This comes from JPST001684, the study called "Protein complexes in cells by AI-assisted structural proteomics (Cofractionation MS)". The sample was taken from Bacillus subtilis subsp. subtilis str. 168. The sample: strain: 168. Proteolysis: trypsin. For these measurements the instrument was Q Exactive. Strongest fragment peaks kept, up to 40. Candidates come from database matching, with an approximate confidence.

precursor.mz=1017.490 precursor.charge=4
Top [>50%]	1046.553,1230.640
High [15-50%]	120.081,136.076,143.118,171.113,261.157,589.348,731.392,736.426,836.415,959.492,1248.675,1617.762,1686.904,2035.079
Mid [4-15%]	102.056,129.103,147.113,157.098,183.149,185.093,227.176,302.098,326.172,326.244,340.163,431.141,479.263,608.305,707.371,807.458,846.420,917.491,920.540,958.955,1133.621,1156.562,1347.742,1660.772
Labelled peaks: E immonium = 102.06 | F immonium = 120.08 | y1-18 = 129.10 | Y immonium = 136.08 | a2 = 143.12 | y1 = 147.11 | internal PS-28 = 157.10 | b2 = 171.11 | internal PS = 185.09 | y2 = 261.16 | internal N[+0.9840]GE = 302.10 | internal EPV = 326.17 | internal N[+0.9840]GEE = 431.14 | y4 = 479.26 | y5 = 608.31 | y6 = 707.37 | y7 = 836.42 | b17(2+) = 958.96 | y9 = 1046.55 | y11 = 1230.64 | y15 = 1660.77
Ranking:
- GLEPVEPREDYGIAENFLYTLN[+0.9840]GEEPSPIEVEAFNK	40%